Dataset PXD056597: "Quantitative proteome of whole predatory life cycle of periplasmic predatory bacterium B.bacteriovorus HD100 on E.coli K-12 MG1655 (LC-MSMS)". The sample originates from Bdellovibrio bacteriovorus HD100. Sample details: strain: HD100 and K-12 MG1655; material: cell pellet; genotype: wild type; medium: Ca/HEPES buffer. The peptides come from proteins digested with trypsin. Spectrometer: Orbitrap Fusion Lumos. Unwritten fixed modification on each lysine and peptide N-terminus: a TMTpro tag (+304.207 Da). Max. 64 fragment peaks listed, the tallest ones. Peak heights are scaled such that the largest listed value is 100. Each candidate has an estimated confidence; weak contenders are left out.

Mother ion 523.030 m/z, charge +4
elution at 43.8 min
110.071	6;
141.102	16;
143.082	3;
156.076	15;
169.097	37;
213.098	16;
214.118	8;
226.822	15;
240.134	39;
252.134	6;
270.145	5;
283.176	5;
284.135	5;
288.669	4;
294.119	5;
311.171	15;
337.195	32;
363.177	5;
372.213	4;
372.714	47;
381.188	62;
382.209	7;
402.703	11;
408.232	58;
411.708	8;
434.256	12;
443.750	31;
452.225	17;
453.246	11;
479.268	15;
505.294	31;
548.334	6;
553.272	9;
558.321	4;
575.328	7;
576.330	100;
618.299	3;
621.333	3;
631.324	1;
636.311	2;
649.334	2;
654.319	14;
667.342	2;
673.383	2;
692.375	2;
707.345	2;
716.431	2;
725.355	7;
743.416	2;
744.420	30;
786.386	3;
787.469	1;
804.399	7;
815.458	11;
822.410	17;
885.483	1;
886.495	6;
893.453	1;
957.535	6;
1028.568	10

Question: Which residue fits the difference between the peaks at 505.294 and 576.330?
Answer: gap=71.036; residue=alanine (A); residue mass=71.037

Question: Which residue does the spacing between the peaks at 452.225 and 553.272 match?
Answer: Gap of 101.047 observed, consistent with residue mass 101.048 for threonine (T).

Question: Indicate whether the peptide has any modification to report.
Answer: No, none to report.

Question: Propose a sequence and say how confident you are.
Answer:
1. EAAPAAAAAPAAPATTAPAGH	99%

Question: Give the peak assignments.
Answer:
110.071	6 immonium H;
141.102	16 AP-CO internal;
143.082	3 AA internal;
156.076	15 y1;
169.097	37 AP internal;
213.098	16 y2;
214.118	8 AAA internal;
226.822	15 unassigned;
240.134	39 AAP internal;
252.134	6 PAT-H2O internal;
270.145	5 PAT internal;
283.176	5 unassigned;
284.135	5 y3;
288.669	4 unassigned;
294.119	5 unassigned;
311.171	15 AAPA internal;
337.195	32 unassigned;
363.177	5 y4-H2O;
372.213	4 unassigned;
372.714	47 unassigned;
381.188	62 y4;
382.209	7 PAAAA internal;
402.703	11 y9-H2O^2;
408.232	58 unassigned;
411.708	8 y9^2;
434.256	12 b1;
443.750	31 unassigned;
452.225	17 y5;
453.246	11 PAAAAA internal;
479.268	15 unassigned;
505.294	31 b2;
548.334	6 a3;
553.272	9 y6;
558.321	4 b3-H2O;
575.328	7 unassigned;
576.330	100 b3;
618.299	3 unassigned;
621.333	3 unassigned;
631.324	1 unassigned;
636.311	2 y7-H2O;
649.334	2 unassigned;
654.319	14 y7;
667.342	2 unassigned;
673.383	2 b4;
692.375	2 unassigned;
707.345	2 y8-H2O;
716.431	2 unassigned;
725.355	7 y8;
743.416	2 unassigned;
744.420	30 b5;
786.386	3 unassigned;
787.469	1 unassigned;
804.399	7 y9-H2O;
815.458	11 b6;
822.410	17 y9;
885.483	1 unassigned;
886.495	6 b7;
893.453	1 y10;
957.535	6 b8;
1028.568	10 b9

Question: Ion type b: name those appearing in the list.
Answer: b1, b2, b3, b4, b5, b6, b7, b8 and b9.